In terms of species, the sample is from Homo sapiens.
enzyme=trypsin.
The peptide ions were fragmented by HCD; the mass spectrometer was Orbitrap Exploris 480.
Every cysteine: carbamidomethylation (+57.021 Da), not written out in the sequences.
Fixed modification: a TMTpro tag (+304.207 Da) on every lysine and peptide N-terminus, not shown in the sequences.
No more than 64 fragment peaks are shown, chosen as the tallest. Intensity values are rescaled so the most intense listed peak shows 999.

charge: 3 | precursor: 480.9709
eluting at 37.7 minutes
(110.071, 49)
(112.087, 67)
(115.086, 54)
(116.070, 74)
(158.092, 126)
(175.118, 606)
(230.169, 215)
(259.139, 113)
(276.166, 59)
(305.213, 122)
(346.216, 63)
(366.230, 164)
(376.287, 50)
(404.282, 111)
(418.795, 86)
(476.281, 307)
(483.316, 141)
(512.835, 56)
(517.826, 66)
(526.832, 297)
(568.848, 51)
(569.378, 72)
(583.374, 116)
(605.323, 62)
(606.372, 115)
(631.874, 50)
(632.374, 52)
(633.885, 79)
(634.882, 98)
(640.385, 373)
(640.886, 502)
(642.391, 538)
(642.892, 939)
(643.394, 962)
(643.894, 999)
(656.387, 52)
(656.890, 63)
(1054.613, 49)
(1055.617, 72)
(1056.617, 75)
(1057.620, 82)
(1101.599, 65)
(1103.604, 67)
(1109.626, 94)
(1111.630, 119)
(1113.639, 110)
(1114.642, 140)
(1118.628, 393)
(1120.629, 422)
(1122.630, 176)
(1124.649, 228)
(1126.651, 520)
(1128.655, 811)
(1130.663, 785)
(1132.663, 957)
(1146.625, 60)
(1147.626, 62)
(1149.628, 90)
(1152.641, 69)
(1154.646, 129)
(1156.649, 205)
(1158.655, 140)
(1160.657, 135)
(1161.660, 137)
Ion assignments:
mz,ion
175.118,y1
276.166,y2
476.281,y4
605.323,y5
404.282,b1
418.795,b2++
483.316,b3++
526.832,b4++
583.374,b5++
158.092,y1-NH3
259.139,y2-NH3
517.826,b4-H2O++
376.287,a1
112.087,R-NH3 immonium
305.213,tag ion
Top hit: VKESITR
Chance of being right: 0.99
Other candidates: none
Modified residues: only the fixed ones; Elemental formula: C51[13C]14H115N13[15N]4O18; Error: -3.4 ppm; Neutral mass: 1439.891 Da; Stretches of unproven order: none